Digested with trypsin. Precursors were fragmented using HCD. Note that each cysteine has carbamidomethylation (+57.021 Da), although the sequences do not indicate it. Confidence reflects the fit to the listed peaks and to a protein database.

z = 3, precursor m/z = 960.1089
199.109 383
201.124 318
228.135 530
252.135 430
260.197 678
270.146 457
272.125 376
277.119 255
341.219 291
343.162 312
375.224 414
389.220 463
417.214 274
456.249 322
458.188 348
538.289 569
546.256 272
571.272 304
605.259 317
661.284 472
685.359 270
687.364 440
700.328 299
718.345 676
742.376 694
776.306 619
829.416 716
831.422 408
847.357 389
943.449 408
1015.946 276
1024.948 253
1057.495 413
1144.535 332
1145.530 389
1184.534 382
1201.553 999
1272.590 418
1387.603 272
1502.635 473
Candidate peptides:
- IFDDGVALPTAFEDDAGSNNSGFYDLK (prob. 99%)
Mods: none | Formula: C128H184N30O46 | Calculated monoisotopic mass: 2877.2981 Da | Precursor error: +2.4 ppm | Intensity explained: 78% | Backbone bonds with an ion: 15 of 26 | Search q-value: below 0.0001 | Neutral mass: 2877.305 Da | Order taken from the database: I1-A7, P9-E13, L26-K27
Fragment assignments: int(PT) = 199.109, int(GVA) = 228.135, int(PTA-H2O) = 252.135, y2 = 260.197, int(PTA) = 270.146, int(DGV) = 272.125, int(FE) = 277.119, int(GVAL) = 341.219, int(DGVA) = 343.162, y3 = 375.224, int(PTAF) = 417.214, y4 = 538.289, int(PTAFE) = 546.256, int(PTAFED) = 661.284, y5 = 685.359, b7-H2O = 700.328, b7 = 718.345, y6 = 742.376, y7 = 829.416, b8 = 831.422, y8 = 943.449, y19-NH3++ = 1015.946, y9 = 1057.495, y10 = 1144.535, y10 M+1 = 1145.530, y11-NH3 = 1184.534, y11 = 1201.553, y12 = 1272.590, y13 = 1387.603, y14 = 1502.635